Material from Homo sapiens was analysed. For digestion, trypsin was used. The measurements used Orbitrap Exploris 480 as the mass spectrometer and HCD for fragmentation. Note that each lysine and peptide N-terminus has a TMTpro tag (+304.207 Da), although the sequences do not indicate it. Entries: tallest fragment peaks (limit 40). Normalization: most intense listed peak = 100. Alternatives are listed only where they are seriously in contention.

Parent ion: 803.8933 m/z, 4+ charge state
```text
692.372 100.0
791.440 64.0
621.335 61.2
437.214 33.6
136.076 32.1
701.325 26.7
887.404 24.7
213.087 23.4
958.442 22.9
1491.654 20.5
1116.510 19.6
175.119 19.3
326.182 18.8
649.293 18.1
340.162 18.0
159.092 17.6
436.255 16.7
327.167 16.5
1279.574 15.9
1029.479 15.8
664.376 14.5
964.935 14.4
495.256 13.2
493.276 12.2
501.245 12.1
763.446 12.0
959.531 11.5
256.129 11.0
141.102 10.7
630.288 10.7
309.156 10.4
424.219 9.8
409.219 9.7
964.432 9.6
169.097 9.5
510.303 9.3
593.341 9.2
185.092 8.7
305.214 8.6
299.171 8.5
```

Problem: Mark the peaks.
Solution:
y1 +R	175.119
y3 +YY	501.245
y4 +E	630.288
y5 +A	701.325
y6 +W	887.404
y7 +A	958.442
y8 +A	1029.479
y9 +S	1116.510
y10 +Y	1279.574
y12 +PD	1491.654
y17 2+	964.432
b1 +M	436.255
b2 +G	493.276
b3 +Q	621.335
b4 +A	692.372
b5 +V	791.440
b7 +PA	959.531
a3	593.341
a4	664.376
a5	763.446
int(PA-CO)	141.102
int(PA)	169.097
int(PD-CO)	185.092
int(PD)	213.087
int(PTG)	256.129
int(QAV)	299.171
int(PPGG)	309.156
int(APTG)	327.167
int(PGGQ)	340.162
int(PAPTG)	424.219
int(PPGGQ)	437.214
int(PAPTGA)	495.256
Y immonium	136.076
W immonium	159.092
cleaved tag	305.214
y17 2+ M+1	964.935

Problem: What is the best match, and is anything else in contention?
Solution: MGQAVPAPTGAPPGGQPDYSAAWAEYYR 99%